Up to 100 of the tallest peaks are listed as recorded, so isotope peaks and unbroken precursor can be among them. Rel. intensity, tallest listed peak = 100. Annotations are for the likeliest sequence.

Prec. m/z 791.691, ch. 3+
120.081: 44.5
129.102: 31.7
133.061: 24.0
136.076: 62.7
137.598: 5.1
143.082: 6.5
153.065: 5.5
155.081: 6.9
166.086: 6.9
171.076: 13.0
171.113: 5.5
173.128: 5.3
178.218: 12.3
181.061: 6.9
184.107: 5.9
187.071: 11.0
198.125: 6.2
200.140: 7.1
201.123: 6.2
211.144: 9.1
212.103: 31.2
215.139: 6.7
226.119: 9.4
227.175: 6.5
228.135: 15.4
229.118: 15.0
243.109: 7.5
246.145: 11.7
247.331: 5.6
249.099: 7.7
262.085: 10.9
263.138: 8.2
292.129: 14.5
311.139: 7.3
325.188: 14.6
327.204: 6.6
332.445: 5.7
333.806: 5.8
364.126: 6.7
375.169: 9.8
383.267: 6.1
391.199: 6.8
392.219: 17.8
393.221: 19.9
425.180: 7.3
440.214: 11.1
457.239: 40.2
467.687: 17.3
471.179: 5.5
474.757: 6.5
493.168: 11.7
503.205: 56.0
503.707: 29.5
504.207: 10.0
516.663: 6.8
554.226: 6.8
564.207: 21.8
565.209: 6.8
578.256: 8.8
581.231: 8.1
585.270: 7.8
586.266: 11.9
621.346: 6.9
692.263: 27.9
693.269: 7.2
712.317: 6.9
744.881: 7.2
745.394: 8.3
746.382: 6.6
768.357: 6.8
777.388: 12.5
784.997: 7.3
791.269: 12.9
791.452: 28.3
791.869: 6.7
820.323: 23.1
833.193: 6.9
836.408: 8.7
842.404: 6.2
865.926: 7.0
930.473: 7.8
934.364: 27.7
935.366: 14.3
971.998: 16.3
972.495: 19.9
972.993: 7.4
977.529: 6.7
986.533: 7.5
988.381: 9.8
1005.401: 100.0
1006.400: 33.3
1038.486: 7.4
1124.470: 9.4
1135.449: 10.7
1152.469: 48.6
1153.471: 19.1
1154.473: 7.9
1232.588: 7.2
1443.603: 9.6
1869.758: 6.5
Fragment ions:
b9+: 1005.401
imm(Y): 136.076
b9++: 503.205
b10+: 1152.469
imm(F): 120.081
y4+: 457.239
b9+ isotope: 1006.400
int(PN): 212.103
b9++ isotope: 503.707
b6+: 692.263
b8+: 934.364
y1+: 133.061
b7+: 820.323
b5+: 564.207
b10+ isotope: 1153.471
b8++: 467.687
y2-H2O+: 228.135
y2-NH3+: 229.118
int(PNL): 325.188
int(YQ): 292.129
b8+ isotope: 935.366
y2+: 246.145
b4+: 493.168
y4-NH3+: 440.214
int(NM[+15.9949]): 262.085
b10-NH3+: 1135.449
b9++ 2nd isotope: 504.207
b9-NH3+: 988.381
int(LNM[+15.9949]): 375.169
b12+: 1443.603
a10+: 1124.470
b10+ 2nd isotope: 1154.473
y8+: 930.473
b2+: 249.099
int(QN): 243.109
int(FY): 311.139
b6+ isotope: 693.269
b5+ isotope: 565.209
int(YQV): 391.199
b3+: 364.126
int(VLN): 327.204
int(PN-CO): 184.107
Proposed peptide: [-17.0265]-QHDEAQQNAFYQVLNM[+15.9949]PNLN
Match probability: 0.99
Formula: C102H149N29O35S | Calculated mass: 2372.0492 Da | Intensity explained: 62% | Bond coverage: 13 of 19 | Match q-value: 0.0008 | From protein: Immunoglobulin G-binding protein A (spa, P38507) | Taxon: Staphylococcus aureus | Precursor neutral mass: 2372.051 Da

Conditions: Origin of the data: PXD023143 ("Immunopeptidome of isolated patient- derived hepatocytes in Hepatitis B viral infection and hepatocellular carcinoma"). The material is from Homo sapiens. The sample: extract: HLA-I bound peptides (immunoprecipitation). The peptides were not produced by a protease digestion step. The fragmentation method was HCD, and the measurements were made on Orbitrap Fusion Lumos.